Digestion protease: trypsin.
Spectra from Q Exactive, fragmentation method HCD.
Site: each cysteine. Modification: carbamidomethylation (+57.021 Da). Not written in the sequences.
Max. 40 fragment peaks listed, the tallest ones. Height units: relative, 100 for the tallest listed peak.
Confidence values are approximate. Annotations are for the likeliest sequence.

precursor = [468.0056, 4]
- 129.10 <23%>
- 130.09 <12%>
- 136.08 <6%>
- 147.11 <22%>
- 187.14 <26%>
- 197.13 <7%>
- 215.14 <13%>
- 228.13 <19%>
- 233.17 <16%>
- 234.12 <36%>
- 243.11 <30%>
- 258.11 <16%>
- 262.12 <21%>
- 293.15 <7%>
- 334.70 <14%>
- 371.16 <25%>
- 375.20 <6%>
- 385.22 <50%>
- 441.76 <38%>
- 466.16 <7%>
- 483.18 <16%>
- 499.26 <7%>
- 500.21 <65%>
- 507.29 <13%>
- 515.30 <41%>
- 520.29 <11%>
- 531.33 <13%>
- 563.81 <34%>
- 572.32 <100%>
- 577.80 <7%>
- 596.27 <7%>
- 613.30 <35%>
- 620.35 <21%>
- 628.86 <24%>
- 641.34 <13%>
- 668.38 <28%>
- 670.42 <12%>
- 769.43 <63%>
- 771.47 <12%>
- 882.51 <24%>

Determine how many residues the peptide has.
Peptide length = 15 residues.

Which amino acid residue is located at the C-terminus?
Lysine, i.e. K.

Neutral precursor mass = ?
Neutral mass: 1867.993 Da; formula: (m/z − 1.00728) × 4.

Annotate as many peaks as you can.
147.11 y1 +K, 531.33 y4 +RVE, 668.38 y5 +H, 334.70 y5(2+), 769.43 y6 +T, 385.22 y6(2+), 882.51 y7 +I, 441.76 y7(2+), 515.30 y8(2+) +F, 572.32 y9(2+) +N, 628.86 y10(2+) +L, 243.11 b2 +NQ, 500.21 b4 +QE, 613.30 b5 +I, 129.10 y1-18, 130.09 y1-17, 563.81 y9-17(2+), 620.35 y10-17(2+), 483.18 b4-17, 596.27 b5-17, 187.14 internal IT-28, 197.13 internal IT-18, 215.14 internal IT, 228.13 internal LN, 234.12 internal NF-28, 258.11 internal QE, 262.12 internal NF, 375.20 internal LNF

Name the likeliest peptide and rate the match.
NQQEILNFITHRVEK (confident)

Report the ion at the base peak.
m/z 572.32 represents y9(2+), namely the last 9 residues (NFITHRVEK), charge 2+.

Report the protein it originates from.
Cytochrome P450 (Cyp2b13, A6H6J2), residues 237 to 251 (shared; other genes: 1).

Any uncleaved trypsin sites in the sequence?
1, on the C-terminal side of R12.